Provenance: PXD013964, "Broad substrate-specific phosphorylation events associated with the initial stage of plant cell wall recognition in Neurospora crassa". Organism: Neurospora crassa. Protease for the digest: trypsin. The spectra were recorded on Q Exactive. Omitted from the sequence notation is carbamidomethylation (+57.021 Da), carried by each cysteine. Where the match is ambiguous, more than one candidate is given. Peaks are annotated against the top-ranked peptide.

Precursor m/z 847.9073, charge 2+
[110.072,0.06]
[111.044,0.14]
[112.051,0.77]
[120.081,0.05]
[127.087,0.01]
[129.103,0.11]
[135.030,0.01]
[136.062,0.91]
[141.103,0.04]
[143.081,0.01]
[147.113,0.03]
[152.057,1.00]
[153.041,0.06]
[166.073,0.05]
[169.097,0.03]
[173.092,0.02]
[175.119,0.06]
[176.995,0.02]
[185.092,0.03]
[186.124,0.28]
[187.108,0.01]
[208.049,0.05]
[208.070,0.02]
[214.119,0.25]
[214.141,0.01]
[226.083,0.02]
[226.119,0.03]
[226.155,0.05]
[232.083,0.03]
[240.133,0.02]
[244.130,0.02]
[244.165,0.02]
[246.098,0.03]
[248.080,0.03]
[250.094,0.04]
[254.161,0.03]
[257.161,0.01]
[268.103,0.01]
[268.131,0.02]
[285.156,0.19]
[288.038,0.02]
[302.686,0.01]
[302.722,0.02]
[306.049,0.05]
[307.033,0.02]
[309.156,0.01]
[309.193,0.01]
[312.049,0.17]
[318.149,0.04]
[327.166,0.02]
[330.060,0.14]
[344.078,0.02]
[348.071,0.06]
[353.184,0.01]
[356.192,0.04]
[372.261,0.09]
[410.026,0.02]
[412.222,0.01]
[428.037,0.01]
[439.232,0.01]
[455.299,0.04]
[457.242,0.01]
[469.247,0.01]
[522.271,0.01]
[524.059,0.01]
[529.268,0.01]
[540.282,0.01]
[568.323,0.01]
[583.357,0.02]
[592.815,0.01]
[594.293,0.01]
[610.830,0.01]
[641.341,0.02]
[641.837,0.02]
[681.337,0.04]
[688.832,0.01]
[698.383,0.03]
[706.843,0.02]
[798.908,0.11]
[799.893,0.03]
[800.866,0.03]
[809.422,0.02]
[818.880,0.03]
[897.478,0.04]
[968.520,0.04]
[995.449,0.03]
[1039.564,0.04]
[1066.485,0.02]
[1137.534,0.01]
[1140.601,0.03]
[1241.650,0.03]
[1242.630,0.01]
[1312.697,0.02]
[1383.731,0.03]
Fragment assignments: 147.11 [y(1)], 372.26 [y(3)], 681.34 [y(6)], 995.45 [y(9)], 1066.49 [y(10)], 1137.53 [y(11)], 214.12 [b(2)], 285.16 [b(3)], 356.19 [b(4)], 457.24 [b(5)], 129.10 [y(1)-H2O], 455.30 [y(4)-H3PO4], 583.36 [y(6)-H3PO4], 698.38 [y(7)-H3PO4], 897.48 [y(9)-H3PO4], 968.52 [y(10)-H3PO4], 1039.56 [y(11)-H3PO4], 1140.60 [y(12)-H3PO4], 1241.65 [y(13)-H3PO4], 1312.70 [y(14)-H3PO4], 1383.73 [y(15)-H3PO4], 268.13 [b(3)-NH3], 439.23 [b(5)-H2O], 540.28 [b(6)-H2O], 186.12 [a(2)], 257.16 [a(3)], 226.12 [internal AAT-H2O], 244.13 [internal AAT]
Call: NVAATTAAAQDGAT(ph)PKK [95%]
PTMs: phosphorylation on T14; Chemical formula: C67H116N21O28P; Precursor mass error: -2.1 ppm; Explained intensity: 24%; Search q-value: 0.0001; Source protein: glutamine--tRNA ligase (NCU07926, Q7S9Z2); Species: Neurospora crassa; Stretches of unproven order: N1-V2, A9-D11, G12-T14, P15-K16